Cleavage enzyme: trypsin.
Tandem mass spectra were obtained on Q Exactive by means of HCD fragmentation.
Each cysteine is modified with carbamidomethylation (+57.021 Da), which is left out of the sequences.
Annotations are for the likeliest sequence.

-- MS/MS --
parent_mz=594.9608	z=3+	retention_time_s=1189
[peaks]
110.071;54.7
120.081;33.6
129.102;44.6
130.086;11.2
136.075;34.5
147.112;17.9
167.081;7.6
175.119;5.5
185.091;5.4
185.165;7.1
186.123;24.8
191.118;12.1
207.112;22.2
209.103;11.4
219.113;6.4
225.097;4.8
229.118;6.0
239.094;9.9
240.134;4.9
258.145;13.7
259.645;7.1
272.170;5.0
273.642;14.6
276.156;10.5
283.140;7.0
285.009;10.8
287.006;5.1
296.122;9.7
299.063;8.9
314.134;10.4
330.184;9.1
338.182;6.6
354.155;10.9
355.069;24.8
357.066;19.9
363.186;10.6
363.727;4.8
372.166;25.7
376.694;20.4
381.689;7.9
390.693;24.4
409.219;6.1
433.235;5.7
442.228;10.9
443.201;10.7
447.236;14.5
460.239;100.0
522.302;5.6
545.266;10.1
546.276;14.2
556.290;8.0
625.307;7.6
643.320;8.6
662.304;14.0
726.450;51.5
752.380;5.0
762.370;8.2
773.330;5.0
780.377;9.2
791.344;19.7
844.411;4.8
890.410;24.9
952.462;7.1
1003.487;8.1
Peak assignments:
460.239  y4
110.071  H immonium
129.102  y1-H2O
136.075  Y immonium
372.166  b3
890.410  y8
390.693  b7++
207.112  a2
791.344  y7
147.112  y1
447.236  b8++
662.304  y6
258.145  y2-H2O
209.103  HA internal
130.086  y1-NH3
442.228  y4-H2O
354.155  b3-H2O
443.201  b4
363.186  y3
276.156  y2
314.134  PSE internal
296.122  PSE-H2O internal
780.377  b7
643.320  b6
762.370  b7-H2O
1003.487  y9
556.290  b5
381.689  b7-H2O++
167.081  PS-H2O internal
625.307  b6-H2O
338.182  ISH internal
409.219  HAIS internal
229.118  VE internal
185.091  PS internal
752.380  a7
773.330  y7-H2O
225.097  SH internal
Best candidate: AYHAISHLVESDPSEK
Certainty: 99%
Modified residues: none | Molecular formula: C78H119N21O27 | Precursor mass error: +1.2 ppm | Intensity explained: 64% | Bond coverage: 12 of 15 | Precursor neutral mass: 1781.861 Da | Stretches of unproven order: A1-H3, S11-D12